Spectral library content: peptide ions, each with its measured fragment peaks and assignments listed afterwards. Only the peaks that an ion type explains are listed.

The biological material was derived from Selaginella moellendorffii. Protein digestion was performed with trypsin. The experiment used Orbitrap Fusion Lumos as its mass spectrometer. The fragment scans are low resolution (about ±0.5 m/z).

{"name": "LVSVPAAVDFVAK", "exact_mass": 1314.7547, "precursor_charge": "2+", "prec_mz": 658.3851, "mzs": [213.18,282.29,371.34,381.29,382.39,399.42,638.48,649.68,678.61,820.73,917.69,918.69,1016.79,1103.83,1104.82], "intensities": [4,6,3,18,3,6,3,19,3,3,100,43,4,28,12], "ann": ["b2","b3-H2O","a4","b4-H2O","b4-H2O iso1","b4","b7","precursor-H2O 2+","y6","y8","y9","y9 iso1","y10","y11","y11 iso1"]}
ID confidence: 99%

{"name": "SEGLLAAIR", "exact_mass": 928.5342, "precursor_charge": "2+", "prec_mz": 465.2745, "mzs": [189.21,217.19,274.19,288.26,359.27,369.27,387.24,388.31,430.41,431.32,456.30,482.40,500.34,501.27,543.55,544.53,571.46,642.49,656.63,713.64,714.61,755.58], "intensities": [8,19,7,16,48,9,40,8,69,19,47,12,27,9,100,23,18,15,13,98,40,9], "ann": ["a2","b2","b3","y2","y3","b4-H2O","b4","b4 iso1","y4","y4 iso1","precursor-H2O 2+","b5-H2O","b5","b5 iso1","y5","y5 iso1","b6","b7","y6","y7","y7 iso1","b8"]}
ID confidence: 99%